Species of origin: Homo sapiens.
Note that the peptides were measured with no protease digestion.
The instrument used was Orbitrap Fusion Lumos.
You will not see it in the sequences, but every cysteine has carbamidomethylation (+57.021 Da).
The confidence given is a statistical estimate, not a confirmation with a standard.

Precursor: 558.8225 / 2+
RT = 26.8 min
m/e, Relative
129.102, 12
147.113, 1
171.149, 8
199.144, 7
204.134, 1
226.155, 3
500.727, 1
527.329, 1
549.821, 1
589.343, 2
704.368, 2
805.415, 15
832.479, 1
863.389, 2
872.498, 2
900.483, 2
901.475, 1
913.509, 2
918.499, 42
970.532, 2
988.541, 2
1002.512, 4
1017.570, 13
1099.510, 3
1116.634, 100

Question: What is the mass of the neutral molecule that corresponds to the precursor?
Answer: First m/z − 1.00728, then × 2: 1115.630 Da.

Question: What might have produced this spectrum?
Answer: VVITDRQTGK
P(correct): 0.99

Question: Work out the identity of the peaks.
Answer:
1116.634	parent+
918.499	y8+
805.415	y7+
1017.570	y9+
129.102	y1-H2O+
171.149	a2+
199.144	b2+
704.368	y6+
589.343	y5+
913.509	b8+
970.532	b9+
900.483	y8-H2O+
901.475	y8-NH3+
147.113	y1+
549.821	parent-H2O++
204.134	y2+

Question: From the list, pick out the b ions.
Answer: b2, b8 and b9.

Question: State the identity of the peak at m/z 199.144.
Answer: m/z 199.144 represents b2+, namely the first 2 residues (VV), charge 1+.

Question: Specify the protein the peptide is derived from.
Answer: RNA-binding protein 24 (RBM24, Q9BX46), residues 41 to 50; the same sequence is also encoded elsewhere (other genes: 1).

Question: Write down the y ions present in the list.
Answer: y1, y2, y5, y6, y7, y8 and y9.